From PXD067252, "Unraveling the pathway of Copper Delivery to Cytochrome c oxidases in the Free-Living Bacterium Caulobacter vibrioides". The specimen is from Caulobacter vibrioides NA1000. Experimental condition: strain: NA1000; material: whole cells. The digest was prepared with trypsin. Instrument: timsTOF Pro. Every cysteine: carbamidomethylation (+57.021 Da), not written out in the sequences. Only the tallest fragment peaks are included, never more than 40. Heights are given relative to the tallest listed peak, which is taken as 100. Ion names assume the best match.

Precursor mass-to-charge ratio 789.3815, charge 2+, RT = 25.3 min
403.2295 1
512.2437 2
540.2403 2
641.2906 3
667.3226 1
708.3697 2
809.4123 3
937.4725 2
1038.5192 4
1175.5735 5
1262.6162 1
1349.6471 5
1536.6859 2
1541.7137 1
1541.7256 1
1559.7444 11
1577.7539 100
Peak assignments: 403.2295: y3 +IDR, 708.3697: y6 +SFA, 809.4123: y7 +T, 937.4725: y8 +Q, 1038.5192: y9 +T, 1175.5735: y10 +H, 1262.6162: y11 +S, 1349.6471: y12 +S, 540.2403: b5, 641.2906: b6 +T, 512.2437: a5, 1577.7539: precursor
Putative peptide: LDSSHTQTSFAIDR, confident, 99%
Modifications: none
Theoretical neutral mass: 1576.7481 Da
Precursor error: +0.2 ppm
Organism: Caulobacter vibrioides
Measured neutral mass: 1576.748 Da
Order not shown by the fragments: L1-D2, S9-A11, I12-R14